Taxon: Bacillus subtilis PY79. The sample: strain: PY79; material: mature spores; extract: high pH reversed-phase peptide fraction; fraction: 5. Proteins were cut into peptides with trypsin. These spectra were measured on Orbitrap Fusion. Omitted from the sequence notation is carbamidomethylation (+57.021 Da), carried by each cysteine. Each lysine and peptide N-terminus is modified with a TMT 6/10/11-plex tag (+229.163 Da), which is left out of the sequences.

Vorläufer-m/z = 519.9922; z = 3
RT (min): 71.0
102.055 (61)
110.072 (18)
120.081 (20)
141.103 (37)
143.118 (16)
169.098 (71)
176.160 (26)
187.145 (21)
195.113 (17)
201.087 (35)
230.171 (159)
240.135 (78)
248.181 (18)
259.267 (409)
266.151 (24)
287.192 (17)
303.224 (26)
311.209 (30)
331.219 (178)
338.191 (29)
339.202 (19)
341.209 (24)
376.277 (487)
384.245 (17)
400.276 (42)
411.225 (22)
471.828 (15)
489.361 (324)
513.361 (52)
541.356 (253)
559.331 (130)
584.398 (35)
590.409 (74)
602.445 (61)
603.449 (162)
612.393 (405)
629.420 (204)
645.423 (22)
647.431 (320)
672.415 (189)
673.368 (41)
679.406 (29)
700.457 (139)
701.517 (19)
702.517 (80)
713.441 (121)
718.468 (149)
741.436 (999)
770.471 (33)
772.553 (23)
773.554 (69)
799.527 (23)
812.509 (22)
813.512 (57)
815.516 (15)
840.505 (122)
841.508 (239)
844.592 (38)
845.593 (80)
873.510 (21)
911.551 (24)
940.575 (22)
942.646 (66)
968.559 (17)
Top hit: TPLAEVAGTLK - confident, 99%
Modified residues: only the fixed ones | Molecular formula: C65[13C]8H126N14[15N]2O20 | Calculated mass: 1556.9543 Da | Precursor error: +0.3 ppm | Explained intensity: 66% | Cleavages seen: 9 of 10 | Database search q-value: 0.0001 | Protein match: Uncharacterized oxidoreductase YccK (yccK, P46905) | Protein positions: 133-143 | Organism: Bacillus subtilis | Observed mass: 1556.955 Da
Ions assigned: 102.055: imm. E | 201.087: int(AE) | 230.171: tag ion | 287.192: y3-NH3^2+ | 303.224: a1 | 331.219: b1 | 376.277: y1 | 400.276: a2 | 411.225: int(PLAE) | 489.361: y2 | 513.361: a3 | 541.356: b3 | 584.398: a4 | 590.409: y3 | 612.393: b4 | 629.420: y4-H2O | 647.431: y4 | 700.457: y5-H2O | 713.441: a5 | 718.468: y5 | 741.436: b5 | 799.527: y6-H2O | 812.509: a6 | 840.505: b6 | 911.551: b7 | 940.575: a8 | 968.559: b8